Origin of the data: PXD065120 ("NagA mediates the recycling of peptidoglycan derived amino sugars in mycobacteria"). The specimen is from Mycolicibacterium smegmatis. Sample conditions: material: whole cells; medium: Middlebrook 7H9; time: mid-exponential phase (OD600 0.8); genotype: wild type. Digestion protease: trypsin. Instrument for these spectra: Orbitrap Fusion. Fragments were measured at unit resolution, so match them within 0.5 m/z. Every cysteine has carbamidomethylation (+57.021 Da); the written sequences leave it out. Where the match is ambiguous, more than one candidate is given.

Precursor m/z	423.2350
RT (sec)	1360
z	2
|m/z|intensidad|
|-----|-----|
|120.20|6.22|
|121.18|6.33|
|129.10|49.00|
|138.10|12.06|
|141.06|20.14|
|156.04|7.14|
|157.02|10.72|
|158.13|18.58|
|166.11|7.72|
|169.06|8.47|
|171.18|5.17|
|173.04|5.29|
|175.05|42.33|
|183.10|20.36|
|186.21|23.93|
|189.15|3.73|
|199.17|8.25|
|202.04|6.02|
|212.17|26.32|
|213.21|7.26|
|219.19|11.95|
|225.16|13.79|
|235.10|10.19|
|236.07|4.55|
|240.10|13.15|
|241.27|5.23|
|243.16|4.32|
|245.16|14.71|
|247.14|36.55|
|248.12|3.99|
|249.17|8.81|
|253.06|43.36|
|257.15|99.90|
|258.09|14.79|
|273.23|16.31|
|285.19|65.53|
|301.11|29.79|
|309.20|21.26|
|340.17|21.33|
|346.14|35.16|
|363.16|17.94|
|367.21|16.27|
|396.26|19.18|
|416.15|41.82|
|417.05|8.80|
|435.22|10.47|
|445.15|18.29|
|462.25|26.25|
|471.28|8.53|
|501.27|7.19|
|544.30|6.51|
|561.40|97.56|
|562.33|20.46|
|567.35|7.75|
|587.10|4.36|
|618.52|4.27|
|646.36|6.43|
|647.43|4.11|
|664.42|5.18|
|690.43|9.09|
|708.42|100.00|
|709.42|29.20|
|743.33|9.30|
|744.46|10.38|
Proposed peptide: HFVVTSR (confident, 99%)
PTMs: none; Monoisotopic mass: 844.4555 Da; Mass error: -0.1 ppm; Bonds covered: 5 of 6; Measured neutral mass: 844.455 Da; Stretches of unproven order: T5-S6
Assignments:
y1	175.05
y3	363.16
y4	462.25
y5	561.40
y6	708.42
b2	285.19
y1-H2O	157.02
y1-NH3	158.13
y2-NH3	245.16
y5-NH3	544.30
y6-H2O	690.43
a2	257.15
immonium F	120.20
y5 13C	562.33
y6 13C	709.42